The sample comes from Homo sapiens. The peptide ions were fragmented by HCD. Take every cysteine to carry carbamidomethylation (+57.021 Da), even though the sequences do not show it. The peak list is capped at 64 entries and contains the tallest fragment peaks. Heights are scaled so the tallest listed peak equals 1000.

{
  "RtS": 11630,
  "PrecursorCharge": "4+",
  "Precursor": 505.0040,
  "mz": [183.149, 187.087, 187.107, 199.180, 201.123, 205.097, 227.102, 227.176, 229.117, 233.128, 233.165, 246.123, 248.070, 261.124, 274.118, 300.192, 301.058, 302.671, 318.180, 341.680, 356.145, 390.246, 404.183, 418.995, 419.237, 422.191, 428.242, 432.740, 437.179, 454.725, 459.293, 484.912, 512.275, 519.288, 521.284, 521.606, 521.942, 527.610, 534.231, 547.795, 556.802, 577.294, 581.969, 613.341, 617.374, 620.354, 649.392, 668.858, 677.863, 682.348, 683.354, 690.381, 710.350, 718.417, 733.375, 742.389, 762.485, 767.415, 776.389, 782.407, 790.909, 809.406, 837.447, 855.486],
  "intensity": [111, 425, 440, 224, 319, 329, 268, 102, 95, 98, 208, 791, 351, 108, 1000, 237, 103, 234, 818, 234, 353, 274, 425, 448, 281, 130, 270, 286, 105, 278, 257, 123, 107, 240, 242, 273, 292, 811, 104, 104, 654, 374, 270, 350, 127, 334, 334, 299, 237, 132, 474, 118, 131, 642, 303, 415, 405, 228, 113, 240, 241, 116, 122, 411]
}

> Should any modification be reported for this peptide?
Nope.

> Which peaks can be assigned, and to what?
- 390.246: y3
- 617.374: y5
- 718.417: y6
- 855.486: y7
- 428.242: y7++
- 521.284: y8++
- 556.802: y9++
- 613.341: y10++
- 677.863: y11++
- 742.389: y12++
- 790.909: y13++
- 527.610: y13+++
- 581.969: y14+++
- 274.118: b2
- 437.179: b3
- 534.231: b4
- 419.237: y7-H2O++
- 512.275: y8-H2O++
- 547.795: y9-H2O++
- 668.858: y11-H2O++
- 733.375: y12-H2O++
- 782.407: y13-NH3++
- 246.123: a2
- 201.123: LS internal
- 227.102: PE internal
- 233.128: YP-CO internal
- 261.124: YP internal
- 356.145: PEE internal

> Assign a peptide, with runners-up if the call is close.
1. SWYPEELAWHTNLSRK (prob. 99%)

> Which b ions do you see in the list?
b2, b3 and b4.

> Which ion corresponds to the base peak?
m/z 274.118 is assigned as b2, that is, the first 2 residues (SW), charge 1+.

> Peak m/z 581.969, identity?
The peak at m/z 581.969 is the ion y14+++, which here means the last 14 residues (YPEELAWHTNLSRK), charge 3+.